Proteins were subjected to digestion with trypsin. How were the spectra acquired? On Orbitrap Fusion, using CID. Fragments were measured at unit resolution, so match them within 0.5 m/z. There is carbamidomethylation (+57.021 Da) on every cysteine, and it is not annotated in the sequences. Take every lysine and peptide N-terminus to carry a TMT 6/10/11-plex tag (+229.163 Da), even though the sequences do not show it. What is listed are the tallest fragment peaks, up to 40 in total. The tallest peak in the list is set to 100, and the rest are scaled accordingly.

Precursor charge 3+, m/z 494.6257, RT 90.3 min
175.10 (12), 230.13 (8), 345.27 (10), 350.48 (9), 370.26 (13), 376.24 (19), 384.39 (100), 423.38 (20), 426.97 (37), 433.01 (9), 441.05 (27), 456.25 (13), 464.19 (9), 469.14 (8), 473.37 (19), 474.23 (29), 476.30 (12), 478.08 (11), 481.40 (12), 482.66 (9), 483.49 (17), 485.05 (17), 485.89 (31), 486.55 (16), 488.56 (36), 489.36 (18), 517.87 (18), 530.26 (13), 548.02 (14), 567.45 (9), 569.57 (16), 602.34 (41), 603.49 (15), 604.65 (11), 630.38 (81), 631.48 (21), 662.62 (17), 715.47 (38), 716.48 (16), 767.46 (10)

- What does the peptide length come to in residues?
  11 amino acid residues.

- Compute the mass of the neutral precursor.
  1480.855 Da, obtained as 3 × (m/z − 1.00728).

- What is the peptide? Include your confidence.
  - SSILHLQEAVR	high

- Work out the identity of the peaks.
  {"175.10": "y1", "345.27": "y3", "474.23": "y4", "602.34": "y5", "715.47": "y6", "426.97": "y7 2+", "483.49": "y8 2+", "630.38": "b4", "767.46": "b5", "384.39": "b5 2+", "441.05": "b6 2+", "569.57": "b8 2+", "456.25": "y4-H2O", "376.24": "a2", "488.56": "precursor-H2O 3+", "603.49": "y5 isotope", "631.48": "b4 isotope", "716.48": "y6 isotope"}

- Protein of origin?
  Bridge-like lipid transfer protein family member 2 (BLTP2, Q14667), residues 1812 to 1822.